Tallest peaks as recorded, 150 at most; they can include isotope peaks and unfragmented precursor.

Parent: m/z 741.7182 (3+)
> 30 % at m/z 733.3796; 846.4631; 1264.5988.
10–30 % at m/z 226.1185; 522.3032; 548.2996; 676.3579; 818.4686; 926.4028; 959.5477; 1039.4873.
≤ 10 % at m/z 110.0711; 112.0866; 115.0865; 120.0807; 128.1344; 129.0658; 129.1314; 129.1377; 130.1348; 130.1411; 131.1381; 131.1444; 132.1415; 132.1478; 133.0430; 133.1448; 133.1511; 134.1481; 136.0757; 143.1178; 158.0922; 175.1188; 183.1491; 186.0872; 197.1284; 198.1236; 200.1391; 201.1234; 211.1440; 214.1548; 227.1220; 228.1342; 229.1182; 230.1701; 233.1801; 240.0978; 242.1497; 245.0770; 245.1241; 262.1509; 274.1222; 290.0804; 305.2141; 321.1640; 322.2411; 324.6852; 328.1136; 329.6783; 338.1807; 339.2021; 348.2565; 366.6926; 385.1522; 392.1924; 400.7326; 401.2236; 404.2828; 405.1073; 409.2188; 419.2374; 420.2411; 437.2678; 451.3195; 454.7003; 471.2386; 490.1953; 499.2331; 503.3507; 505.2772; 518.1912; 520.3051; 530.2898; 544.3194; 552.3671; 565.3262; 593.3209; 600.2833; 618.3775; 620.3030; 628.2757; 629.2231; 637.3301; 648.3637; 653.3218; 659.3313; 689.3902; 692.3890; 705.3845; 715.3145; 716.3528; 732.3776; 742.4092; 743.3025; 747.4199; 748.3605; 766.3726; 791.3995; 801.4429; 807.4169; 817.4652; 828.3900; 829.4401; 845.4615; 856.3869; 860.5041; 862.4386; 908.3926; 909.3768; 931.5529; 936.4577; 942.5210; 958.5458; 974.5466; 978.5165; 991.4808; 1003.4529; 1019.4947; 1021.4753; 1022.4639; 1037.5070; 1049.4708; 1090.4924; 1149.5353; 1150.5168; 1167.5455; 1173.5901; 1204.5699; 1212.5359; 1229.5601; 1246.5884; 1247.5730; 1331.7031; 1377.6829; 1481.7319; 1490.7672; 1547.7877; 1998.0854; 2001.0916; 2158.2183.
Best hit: (tmtpro)-DQQGIIPQLC(cam)EDLFSR
Confidence in the match: 99%
Molecular formula: C90[13C]7H156N24[15N]2O31S | Precursor error: +0.1 ppm | Intensity explained: 87% | Cleavages seen: 15 of 15 | Protein: Kinesin-like protein KIF1A (Kif1a, F1M4A4) | Position in protein: 114-129 | Order taken from the database: none
Labelled peaks: immonium R-NH3 (112.0866), immonium F (120.0807), tag reporter (128.1344), tag reporter (129.1314), tag reporter (129.1377), tag reporter (130.1348), tag reporter (130.1411), tag reporter (131.1381), tag reporter (131.1444), tag reporter (132.1415), tag reporter (132.1478), immonium C(cam) (133.0430), tag reporter (133.1448), tag reporter (133.1511), tag reporter (134.1481), y1-NH3 (158.0922), y1 (175.1188), int. IP-CO (183.1491), int. QG (186.0872), int. PQ-CO (198.1236), int. DL-CO (201.1234), int. IP (211.1440), int. QL-CO (214.1548), int. PQ (226.1185), int. PQ isotope (227.1220), int. DL (229.1182), int. QL (242.1497), int. ED (245.0770), y2-NH3 (245.1241), y2 (262.1509), int. LC(cam) (274.1222), int. C(cam)E (290.0804), whole tag (305.2141), int. IPQ (339.2021), y3-NH3 (392.1924), int. C(cam)ED (405.1073), y3 (409.2188), b1 (420.2411), y7-H2O 2+ (454.7003), int. PQLC(cam) (499.2331), y4-NH3 (505.2772), int. LC(cam)ED (518.1912), a2 (520.3051), y4 (522.3032), b2-H2O (530.2898), b2 (548.2996), y5-NH3 (620.3030), int. PQLC(cam)E (628.2757), y5 (637.3301), a3 (648.3637), b3-NH3 (659.3313), b3 (676.3579), a4 (705.3845), b4-NH3 (716.3528), b4 (733.3796), int. PQLC(cam)ED (743.3025), y6-H2O (748.3605), y6 (766.3726), a5 (818.4686), b5-NH3 (829.4401), b5 (846.4631), y7-H2O (908.3926), y7-NH3 (909.3768), y7 (926.4028), a6 (931.5529), b6-NH3 (942.5210), b6 (959.5477), y8-H2O (1021.4753), y8-NH3 (1022.4639), y8 (1039.4873), y9-H2O (1149.5353), y9-NH3 (1150.5168), y9 (1167.5455), y10-H2O (1246.5884), y10-NH3 (1247.5730), y10 (1264.5988), y11 (1377.6829), y12 (1490.7672), y13 (1547.7877)

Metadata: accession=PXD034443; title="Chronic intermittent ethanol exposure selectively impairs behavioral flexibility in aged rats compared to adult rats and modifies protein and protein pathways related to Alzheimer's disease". In terms of species, the sample is from Rattus norvegicus. Experimental condition: material: hippocampus; time: aged (70 weeks old at start); tmt mix: ethanol gavage and water gavage rats; fraction: 23. Protein digestion was performed with trypsin. The measurements were made on Q Exactive HF.